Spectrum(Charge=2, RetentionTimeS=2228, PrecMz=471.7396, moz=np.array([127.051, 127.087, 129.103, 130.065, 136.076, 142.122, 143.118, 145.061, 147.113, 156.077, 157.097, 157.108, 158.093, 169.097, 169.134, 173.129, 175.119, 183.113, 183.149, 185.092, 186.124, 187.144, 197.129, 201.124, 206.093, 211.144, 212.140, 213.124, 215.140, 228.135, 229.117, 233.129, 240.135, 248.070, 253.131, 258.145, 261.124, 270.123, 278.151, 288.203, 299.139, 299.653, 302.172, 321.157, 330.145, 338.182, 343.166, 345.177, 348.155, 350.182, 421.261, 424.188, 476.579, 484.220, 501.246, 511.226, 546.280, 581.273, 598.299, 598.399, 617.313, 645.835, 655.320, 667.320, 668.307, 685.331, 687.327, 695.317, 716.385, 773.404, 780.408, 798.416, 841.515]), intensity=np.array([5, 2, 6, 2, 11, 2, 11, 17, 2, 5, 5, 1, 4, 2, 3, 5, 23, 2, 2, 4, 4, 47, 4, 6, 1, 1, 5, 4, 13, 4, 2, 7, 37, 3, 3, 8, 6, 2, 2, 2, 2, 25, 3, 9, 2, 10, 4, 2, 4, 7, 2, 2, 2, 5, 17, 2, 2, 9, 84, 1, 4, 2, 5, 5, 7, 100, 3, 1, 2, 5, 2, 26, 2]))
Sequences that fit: unassigned
Precursor neutral mass: 941.465 Da

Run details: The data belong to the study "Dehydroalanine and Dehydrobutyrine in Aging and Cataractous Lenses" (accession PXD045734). The sample comes from Homo sapiens. The study quantifies dehydroalanine and dehydrobutyrine modifications on human lens proteins as a function of donor age and age-related nuclear cataract. Lenses from donors of different age groups, with or without cataract, were dissected into regions and fractionated by solubility before label-free proteomics. Protease for the digest: trypsin. Which instrument and fragmentation? Q Exactive and HCD.